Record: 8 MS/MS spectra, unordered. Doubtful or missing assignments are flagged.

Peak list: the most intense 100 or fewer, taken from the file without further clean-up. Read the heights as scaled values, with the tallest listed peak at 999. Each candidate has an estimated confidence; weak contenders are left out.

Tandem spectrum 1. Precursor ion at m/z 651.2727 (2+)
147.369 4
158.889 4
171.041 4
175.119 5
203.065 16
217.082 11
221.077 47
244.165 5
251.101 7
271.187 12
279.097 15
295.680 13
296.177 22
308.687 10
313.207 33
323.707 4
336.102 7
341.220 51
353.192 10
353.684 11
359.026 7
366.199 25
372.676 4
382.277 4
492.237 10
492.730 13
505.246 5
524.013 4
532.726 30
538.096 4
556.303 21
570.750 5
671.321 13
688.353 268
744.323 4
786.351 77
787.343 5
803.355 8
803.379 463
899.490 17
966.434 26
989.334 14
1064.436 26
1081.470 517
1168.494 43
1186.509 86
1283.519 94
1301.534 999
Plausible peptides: {"RRPYDDYDSD": "99%"}
Calculated mass: 1300.5320 Da; Precursor error: -0.9 ppm; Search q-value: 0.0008; Taxon: Caenorhabditis elegans
Explained peaks:
y2-18: 203.07
y2: 221.08
YD-28 internal: 251.10
YD internal: 279.10
b2-17: 296.18
b2: 313.21
y3: 336.10
b8-17(2+): 532.73
b4-17: 556.30
b5-17: 671.32
b5: 688.35
b6-17: 786.35
b6: 803.38
b7: 966.43
y8: 989.33
b8-17: 1064.44
b8: 1081.47
b9: 1168.49
parent: 1301.53

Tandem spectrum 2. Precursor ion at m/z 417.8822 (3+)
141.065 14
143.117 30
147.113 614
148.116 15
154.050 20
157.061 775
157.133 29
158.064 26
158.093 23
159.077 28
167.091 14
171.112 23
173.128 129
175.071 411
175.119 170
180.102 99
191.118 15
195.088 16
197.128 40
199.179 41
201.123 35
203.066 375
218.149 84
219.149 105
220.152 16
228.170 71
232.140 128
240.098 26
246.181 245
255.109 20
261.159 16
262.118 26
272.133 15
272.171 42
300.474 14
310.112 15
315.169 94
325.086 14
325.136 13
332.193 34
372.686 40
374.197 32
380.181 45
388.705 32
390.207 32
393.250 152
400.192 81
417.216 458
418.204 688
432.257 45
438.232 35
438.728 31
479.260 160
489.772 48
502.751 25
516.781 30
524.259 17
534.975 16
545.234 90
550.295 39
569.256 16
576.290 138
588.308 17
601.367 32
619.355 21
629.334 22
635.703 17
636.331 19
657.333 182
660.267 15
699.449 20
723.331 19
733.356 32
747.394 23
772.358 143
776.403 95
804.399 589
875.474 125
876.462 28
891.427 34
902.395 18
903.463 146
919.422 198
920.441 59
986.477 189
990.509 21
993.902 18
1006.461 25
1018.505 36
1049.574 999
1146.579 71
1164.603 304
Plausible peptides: {"SDADRNSLFVK": "99%"}
Calculated mass: 1250.6255 Da; Precursor error: -0.6 ppm; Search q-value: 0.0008; Taxon: Caenorhabditis elegans
Explained peaks:
y1: 147.11
y1 13C: 148.12
SL-28 internal: 173.13
a2: 175.07
y3(2+): 197.13
SL internal: 201.12
b2: 203.07
y2-18: 228.17
y2: 246.18
LF internal: 261.16
DR internal: 272.13
NSL internal: 315.17
y3: 393.25
y7(2+): 432.26
y8(2+): 489.77
y9-17(2+): 516.78
b5: 545.23
b9: 1006.46
y9: 1049.57
y10-18: 1146.58
y10: 1164.60

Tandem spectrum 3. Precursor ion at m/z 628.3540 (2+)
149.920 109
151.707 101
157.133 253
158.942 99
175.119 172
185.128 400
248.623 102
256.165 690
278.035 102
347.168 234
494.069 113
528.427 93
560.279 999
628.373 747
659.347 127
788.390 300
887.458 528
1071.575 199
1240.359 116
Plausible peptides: {"LAAIVNVIDGN(+0.98)R": "95%"}
Calculated mass: 1254.6932 Da; Precursor error: +0.2 ppm; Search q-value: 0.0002; Taxon: Caenorhabditis elegans
Explained peaks:
a2: 157.13
y1: 175.12
b2: 185.13
b3: 256.17
y3: 347.17
y7: 788.39
y8: 887.46
y10: 1071.58

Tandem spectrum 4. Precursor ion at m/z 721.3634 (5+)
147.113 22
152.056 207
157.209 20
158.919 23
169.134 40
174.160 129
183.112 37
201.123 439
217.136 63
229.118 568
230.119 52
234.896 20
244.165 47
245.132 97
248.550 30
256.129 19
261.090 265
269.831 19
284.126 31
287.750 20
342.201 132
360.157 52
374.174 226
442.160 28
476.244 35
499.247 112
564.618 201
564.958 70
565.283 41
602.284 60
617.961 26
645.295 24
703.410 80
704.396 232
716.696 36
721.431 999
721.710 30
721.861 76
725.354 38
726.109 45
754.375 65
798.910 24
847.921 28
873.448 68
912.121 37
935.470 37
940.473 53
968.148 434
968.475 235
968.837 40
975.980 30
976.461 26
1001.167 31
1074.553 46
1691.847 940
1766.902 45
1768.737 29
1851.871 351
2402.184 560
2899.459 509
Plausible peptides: {"VEIMEVPADSKPGTPVVC(+57.02)PPYTHRPDEQLNPK as its M+2 isotope": "90%"}
Calculated mass: 3599.7752 Da; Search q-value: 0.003; Taxon: Caenorhabditis elegans
Explained peaks:
y1: 147.11
a2: 201.12
IM-28 internal: 217.14
b2: 229.12
b2 13C: 230.12
y2: 244.17
IM internal: 245.13
PGT internal: 256.13
ME internal: 261.09
PAD internal: 284.13
b3: 342.20
MEV internal: 360.16
EIM internal: 374.17
PADSK internal: 499.25
y14(3+): 564.62
b5: 602.28
y15(3+): 617.96
y8: 940.47
y16(2+): 975.98
y14: 1691.85
y15: 1851.87
y21: 2402.18

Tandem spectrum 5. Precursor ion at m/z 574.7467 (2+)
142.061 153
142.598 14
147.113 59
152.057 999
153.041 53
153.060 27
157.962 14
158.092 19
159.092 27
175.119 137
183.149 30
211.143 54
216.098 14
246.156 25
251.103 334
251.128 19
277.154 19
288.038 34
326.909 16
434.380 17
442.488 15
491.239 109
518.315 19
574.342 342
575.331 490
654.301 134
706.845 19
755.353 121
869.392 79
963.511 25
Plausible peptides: {"DYNTYANMR as its M+1 isotope": "99%"}
Calculated mass: 1146.4764 Da; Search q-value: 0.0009; Taxon: Caenorhabditis elegans
Explained peaks:
y1-17: 158.09
y1: 175.12
a2: 251.10
y4: 491.24
y5: 654.30
y6: 755.35
y7: 869.39

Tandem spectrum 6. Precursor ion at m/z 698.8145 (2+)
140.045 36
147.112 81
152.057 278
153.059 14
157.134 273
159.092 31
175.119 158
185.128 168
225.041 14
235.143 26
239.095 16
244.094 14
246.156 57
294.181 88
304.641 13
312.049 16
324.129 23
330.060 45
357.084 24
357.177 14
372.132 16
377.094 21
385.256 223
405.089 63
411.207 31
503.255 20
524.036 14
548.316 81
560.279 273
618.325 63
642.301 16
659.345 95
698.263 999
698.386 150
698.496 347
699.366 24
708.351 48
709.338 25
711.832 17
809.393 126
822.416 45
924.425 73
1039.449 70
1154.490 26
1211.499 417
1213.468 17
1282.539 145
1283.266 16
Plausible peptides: {"LAGDDDTC(+57.02)YPIR as its M+1 isotope": "99%"}
Calculated mass: 1394.6136 Da; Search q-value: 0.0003; Taxon: Caenorhabditis elegans
Explained peaks:
a2: 157.13
y1: 175.12
b2: 185.13
AGD internal: 244.09
b4: 357.18
y3: 385.26
y4: 548.32
y5: 708.35
y6: 809.39
y7: 924.43
y8: 1039.45
y10: 1211.50
y11: 1282.54

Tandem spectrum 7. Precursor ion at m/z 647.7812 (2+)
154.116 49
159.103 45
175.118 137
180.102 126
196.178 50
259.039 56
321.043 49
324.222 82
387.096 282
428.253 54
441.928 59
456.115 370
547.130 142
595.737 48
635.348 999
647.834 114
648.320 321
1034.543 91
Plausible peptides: {"C(+39.99)DQC(+57.02)LPSYLR": "75%"}
Explained peaks:
y1: 175.12
b2: 259.04
b3: 387.10
b4: 547.13
y5: 635.35

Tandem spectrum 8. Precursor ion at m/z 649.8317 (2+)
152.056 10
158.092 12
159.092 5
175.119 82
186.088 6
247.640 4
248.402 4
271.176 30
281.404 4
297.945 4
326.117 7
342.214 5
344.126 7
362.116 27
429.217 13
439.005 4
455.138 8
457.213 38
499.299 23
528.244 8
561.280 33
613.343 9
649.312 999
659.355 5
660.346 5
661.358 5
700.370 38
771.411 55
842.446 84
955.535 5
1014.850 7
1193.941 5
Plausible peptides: {"C(+39.99)TVIAASNPIGGR": "70%"}
Explained peaks:
y1-17: 158.09
y1: 175.12
b3-18: 326.12
b3: 344.13
a4: 429.22
b4: 457.21
y5: 499.30
b5: 528.24
y6: 613.34
y7: 700.37
y8: 771.41
y9: 842.45
y10: 955.54

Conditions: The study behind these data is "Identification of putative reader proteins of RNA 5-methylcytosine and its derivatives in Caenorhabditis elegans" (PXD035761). Origin (species): Caenorhabditis elegans. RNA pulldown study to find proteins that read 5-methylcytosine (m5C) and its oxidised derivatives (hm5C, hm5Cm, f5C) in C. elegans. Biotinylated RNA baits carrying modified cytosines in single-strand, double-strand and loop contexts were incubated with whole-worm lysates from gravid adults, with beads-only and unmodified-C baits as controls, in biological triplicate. Protease: trypsin. What were the spectra measured on? Q Exactive. Peaks come from MaxQuant's processed lists, in which most multiply charged fragments are given as 1+.